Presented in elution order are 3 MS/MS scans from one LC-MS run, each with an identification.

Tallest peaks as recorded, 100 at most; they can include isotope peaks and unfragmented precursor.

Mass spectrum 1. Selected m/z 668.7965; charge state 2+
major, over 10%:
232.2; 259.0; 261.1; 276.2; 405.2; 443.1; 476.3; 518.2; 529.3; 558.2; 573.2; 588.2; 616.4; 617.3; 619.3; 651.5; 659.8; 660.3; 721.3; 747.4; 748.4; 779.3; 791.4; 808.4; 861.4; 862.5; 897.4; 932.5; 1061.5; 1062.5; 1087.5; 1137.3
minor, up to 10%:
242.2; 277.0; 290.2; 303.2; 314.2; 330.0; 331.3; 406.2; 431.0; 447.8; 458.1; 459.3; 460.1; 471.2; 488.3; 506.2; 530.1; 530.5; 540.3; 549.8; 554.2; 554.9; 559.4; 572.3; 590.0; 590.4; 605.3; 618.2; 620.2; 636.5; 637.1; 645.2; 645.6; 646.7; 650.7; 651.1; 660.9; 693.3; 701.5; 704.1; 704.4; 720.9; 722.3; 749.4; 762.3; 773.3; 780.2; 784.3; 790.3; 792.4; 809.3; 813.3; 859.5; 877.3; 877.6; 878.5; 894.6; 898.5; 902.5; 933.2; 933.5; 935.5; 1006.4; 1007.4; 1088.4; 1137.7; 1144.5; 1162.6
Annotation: y2 +GR at 232.2 | y3 +V at 331.3 | y4 +Q at 459.3 | y5 +E at 588.2 | y6 +L at 701.5 | y7 +C[Carbamidomethyl] at 861.4 | b4 at 476.3 | b8 at 1006.4 | b10 +VG at 1162.6 | y3-NH3 at 314.2 | b2-H2O at 259.0 | b3-H2O at 330.0 | b4-H2O at 458.1 | b9-H2O at 1087.5 | b10-H2O at 1144.5 | p-H2O²⁺ at 659.8 | y7 M+1 at 862.5 | b8 M+1 at 1007.4
Proposed sequence: EM[Oxidation]AQC[Carbamidomethyl]LEQVGR - almost certain
Chemical formula: C52H89N17O20S2

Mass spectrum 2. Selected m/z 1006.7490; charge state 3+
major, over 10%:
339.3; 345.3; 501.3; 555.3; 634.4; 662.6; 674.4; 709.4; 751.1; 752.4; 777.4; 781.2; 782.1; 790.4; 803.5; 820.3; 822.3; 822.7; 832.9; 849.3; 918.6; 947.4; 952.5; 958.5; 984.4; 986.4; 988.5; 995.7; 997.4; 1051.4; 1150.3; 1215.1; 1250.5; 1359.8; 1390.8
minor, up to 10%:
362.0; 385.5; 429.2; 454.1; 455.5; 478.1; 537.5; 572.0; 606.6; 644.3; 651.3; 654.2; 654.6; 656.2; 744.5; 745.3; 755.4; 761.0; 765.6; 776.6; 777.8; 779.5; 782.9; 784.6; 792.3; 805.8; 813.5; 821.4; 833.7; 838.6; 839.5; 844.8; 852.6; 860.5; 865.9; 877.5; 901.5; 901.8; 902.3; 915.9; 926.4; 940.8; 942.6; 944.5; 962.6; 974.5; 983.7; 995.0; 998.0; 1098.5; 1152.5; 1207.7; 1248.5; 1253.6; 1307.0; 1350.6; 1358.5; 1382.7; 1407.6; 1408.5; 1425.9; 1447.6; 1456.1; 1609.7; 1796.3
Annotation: y6 at 654.2 | y14²⁺ at 777.4 | y20²⁺ at 1150.3 | y21²⁺ +E at 1215.1 | y22²⁺ +A at 1250.5 | y23²⁺ +I at 1307.0 | y24²⁺ +S at 1350.6 | y25²⁺ +N at 1407.6 | b14²⁺ at 782.1 | b25²⁺ at 1358.5 | y4-NH3 at 429.2 | y8-NH3 at 822.3 | y15-H2O²⁺ at 832.9 | b5-H2O at 501.3 | b13-H2O at 1447.6 | y8 or b15²⁺ at 839.5
Proposed sequence: GFNSIAEDDEEEEPDEFPEGQAHAAER - almost certain
Chemical formula: C126H180N34O53

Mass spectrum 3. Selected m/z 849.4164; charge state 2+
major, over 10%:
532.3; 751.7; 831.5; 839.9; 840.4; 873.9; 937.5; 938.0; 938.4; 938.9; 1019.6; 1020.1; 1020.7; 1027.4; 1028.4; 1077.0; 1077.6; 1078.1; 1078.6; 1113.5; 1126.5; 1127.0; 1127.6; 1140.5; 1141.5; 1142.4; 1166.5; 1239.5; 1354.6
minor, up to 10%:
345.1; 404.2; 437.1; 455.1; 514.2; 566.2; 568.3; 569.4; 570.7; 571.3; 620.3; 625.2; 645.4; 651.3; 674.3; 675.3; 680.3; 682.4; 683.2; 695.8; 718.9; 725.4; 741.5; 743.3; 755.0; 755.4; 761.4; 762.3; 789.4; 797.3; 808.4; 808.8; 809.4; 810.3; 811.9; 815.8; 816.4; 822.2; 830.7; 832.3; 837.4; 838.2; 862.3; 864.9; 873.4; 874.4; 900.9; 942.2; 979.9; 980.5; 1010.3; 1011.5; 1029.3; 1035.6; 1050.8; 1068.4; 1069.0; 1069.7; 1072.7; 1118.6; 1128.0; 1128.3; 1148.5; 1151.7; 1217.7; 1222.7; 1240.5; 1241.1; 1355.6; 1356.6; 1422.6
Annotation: y3 +QTR at 404.2 | y4 +Q at 532.3 | y5 +L at 645.4 | y6 +Y at 808.4 | y7 +E at 937.5 | y9 +TI at 1151.7 | y10 +A at 1222.7 | b8 at 761.4 | b11 +EYL at 1166.5 | y4-H2O at 514.2 | b8-H2O at 743.3 | b10-H2O at 1035.6 | b11-H2O at 1148.5 | p-H2O²⁺ at 840.4
Proposed sequence: STSAEATIEYLQQTR - highly likely
Chemical formula: C71H116N20O28

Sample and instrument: Origin (species): Prymnesium parvum. Experimental condition: strain: 12B1; material: lyophilized cell pellet; extract: tryptic peptides (urea/SDS lysate). Digestion of the proteins employed trypsin. These are CID spectra acquired on Orbitrap Fusion. MS2 resolution: low (0.5 m/z tolerance).